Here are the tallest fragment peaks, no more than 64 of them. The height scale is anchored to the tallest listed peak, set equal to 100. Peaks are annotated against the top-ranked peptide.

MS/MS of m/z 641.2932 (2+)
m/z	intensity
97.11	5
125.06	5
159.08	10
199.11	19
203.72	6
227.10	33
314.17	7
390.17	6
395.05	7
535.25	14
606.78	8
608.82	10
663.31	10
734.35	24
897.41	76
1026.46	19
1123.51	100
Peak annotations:
y4	535.25
y5 +Q	663.31
y6 +A	734.35
y7 +Y	897.41
y8 +E	1026.46
y9 +P	1123.51
b2 +AS	159.08
internal PE-CO	199.11
internal PE	227.10
internal PEY	390.17
Candidate: ASPEYAQMQEK
Certainty: secure, 99%
Modified residues: none
Mass error: +0.9 ppm
Explained intensity: 87%
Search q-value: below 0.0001
Residues the ladder does not order: A1-S2, M8-K11

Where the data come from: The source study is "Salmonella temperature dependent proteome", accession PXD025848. The sample material stems from Salmonella enterica subsp. enterica serovar Typhimurium str. 14028S. The study examines how Salmonella Typhimurium adapts its proteome to growth outside the host, combining nutrient-rich (LB) or minimal (PCN) medium with growth temperatures from 8 °C to 37 °C. Whole-cell lysates of wild-type cultures at late-log phase were analysed by label-free quantification, with three biological replicates per condition. Each lower temperature was compared with 37 °C in the same medium. Experimental condition: strain: 14028s (NCTC 12023); genotype: wild type; material: whole cell lysate; treatment: growth temperature 20 °C; medium: LB medium. Proteins were digested with trypsin. The mass spectrometer used for acquisition was Q Exactive.